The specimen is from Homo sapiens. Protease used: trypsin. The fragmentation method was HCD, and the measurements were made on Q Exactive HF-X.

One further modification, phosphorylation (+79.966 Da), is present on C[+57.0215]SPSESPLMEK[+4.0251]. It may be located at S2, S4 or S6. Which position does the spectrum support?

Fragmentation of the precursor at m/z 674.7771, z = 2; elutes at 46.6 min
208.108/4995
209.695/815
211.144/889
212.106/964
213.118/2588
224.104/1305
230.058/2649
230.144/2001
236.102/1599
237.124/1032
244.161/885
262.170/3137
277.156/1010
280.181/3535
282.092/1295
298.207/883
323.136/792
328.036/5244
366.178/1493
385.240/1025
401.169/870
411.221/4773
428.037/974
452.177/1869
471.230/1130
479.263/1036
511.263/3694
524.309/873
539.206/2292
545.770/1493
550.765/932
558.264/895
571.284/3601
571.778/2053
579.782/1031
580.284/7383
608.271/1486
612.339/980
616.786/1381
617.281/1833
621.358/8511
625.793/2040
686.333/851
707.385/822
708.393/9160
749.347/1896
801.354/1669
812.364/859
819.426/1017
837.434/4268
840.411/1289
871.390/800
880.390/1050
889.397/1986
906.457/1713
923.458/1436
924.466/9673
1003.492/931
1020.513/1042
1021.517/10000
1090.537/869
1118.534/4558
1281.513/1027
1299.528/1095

Compatible with b2 at 328.036, y8 at 924.466 and y9 at 1021.517: S2. Not compatible: S4. For y6 at 708.393, y8 at 924.466 and y9 at 1021.517, S2 gives a match and placement on S6 gives none. The site is S2: C[+57.0215]S[+79.9663]PSESPLMEK[+4.0251].

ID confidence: 99%
Peaks accounted for: 211.144 is int(PL), 230.058 is b2-H3PO4, 262.170 is y2-H2O, 280.181 is y2, 328.036 is b2, 401.169 is int(PSES), 411.221 is y3, 471.230 is int(PLME), 511.263 is y9++, 524.309 is y4, 545.770 is y10-H3PO4++, 621.358 is y5, 625.793 is parent-H3PO4++, 708.393 is y6, 819.426 is y7-H2O, 837.434 is y7, 906.457 is y8-H2O, 924.466 is y8, 1021.517 is y9, 1090.537 is y10-H3PO4